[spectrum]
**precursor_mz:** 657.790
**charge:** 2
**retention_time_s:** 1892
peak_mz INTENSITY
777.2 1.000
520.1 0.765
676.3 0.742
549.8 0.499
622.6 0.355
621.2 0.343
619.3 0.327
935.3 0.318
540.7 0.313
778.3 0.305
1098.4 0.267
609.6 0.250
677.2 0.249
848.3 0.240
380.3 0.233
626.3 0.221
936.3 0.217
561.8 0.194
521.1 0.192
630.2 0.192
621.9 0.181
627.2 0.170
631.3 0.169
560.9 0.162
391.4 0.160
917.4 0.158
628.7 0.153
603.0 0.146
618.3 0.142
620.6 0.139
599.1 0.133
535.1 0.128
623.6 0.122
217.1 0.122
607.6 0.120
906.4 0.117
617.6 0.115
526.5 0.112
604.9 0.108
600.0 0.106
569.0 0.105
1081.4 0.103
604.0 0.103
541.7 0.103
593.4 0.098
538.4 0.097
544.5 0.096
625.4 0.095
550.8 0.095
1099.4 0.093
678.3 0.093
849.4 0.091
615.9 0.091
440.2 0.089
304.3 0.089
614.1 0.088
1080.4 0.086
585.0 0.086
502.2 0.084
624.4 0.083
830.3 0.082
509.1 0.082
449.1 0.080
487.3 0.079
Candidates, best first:
#1 SEYSATGVETDR 99%
Modified residues: none
Molecular formula: C53H83N15O24
Calculated monoisotopic mass: 1313.5735 Da
Species: Pseudomonas putida
Residues the ladder does not order: S1-E2, E9-R12
Annotation: 217.1 b2; 449.1 b4-H2O; 502.2 y4-H2O; 520.1 y4; 521.1 y4 iso1; 549.8 y10(2+); 619.3 y5; 621.2 b6-H2O; 676.3 y6; 677.2 y6 iso1; 777.2 y7; 778.3 y7 iso1; 848.3 y8; 849.4 y8 iso1; 906.4 b9-H2O; 935.3 y9; 936.3 y9 iso1; 1080.4 y10-H2O; 1098.4 y10; 1099.4 y10 iso1

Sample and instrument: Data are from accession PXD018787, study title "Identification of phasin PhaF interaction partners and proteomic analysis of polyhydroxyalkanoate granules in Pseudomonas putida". Material from Pseudomonas putida KT2440 was analysed. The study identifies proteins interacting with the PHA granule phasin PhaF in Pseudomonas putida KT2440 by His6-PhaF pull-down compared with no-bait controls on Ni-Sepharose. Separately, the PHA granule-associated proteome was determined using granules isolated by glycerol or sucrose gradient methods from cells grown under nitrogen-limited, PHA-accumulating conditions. Digestion protease: trypsin. Data were collected with CID fragmentation on LTQ Orbitrap Velos. Fragments were measured at unit resolution, so match them within 0.5 m/z.